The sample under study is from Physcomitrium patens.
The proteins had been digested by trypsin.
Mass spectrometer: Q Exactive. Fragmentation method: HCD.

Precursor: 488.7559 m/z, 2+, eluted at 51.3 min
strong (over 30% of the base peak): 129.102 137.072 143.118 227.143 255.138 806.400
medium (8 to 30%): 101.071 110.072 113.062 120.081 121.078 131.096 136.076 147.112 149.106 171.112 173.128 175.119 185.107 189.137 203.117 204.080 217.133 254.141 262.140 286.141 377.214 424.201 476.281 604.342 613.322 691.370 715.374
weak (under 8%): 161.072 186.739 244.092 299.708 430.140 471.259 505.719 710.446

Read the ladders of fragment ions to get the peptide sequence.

The precursor at m/z 488.7559 with charge 2+ has a neutral mass of 975.497 Da.

Stepping through the y ions from the C-terminus, beginning from water plus a proton (19.018):
y1 175.119: +156.101 = R
y3 377.214: +202.095 = possibly A + M, or T + T (order not shown)
y4 476.281: +99.067 = V
y5 604.342: +128.061 = Q
y6 691.370: +87.028 = S
y7 806.400: +115.030 = D
End of the y ladder to MH+: 170.10 = possibly A + V, or G + L/I (order not shown)

b series, N-terminal residue first, counted from a proton (1.007):
b2 171.112: +170.105 = possibly A + V, or G + L/I (order not shown)
b3 286.141: +115.029 = D

What the steps support is [170.105]DSQV[202.095]R; they leave the rest open.

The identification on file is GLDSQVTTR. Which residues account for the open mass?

GL accounts for the 170.105 gap (calc. 170.106).
TT accounts for the 202.095 gap (calc. 202.095).
Whole peptide: calculated 975.499 Da, measured 975.497.

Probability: 99%
Identified fragments: Q immonium at 101.071, a2 at 143.118, b2 at 171.112, y1 at 175.119, b3 at 286.141, y3 at 377.214, y4 at 476.281, y5 at 604.342, y6 at 691.370, y7 at 806.400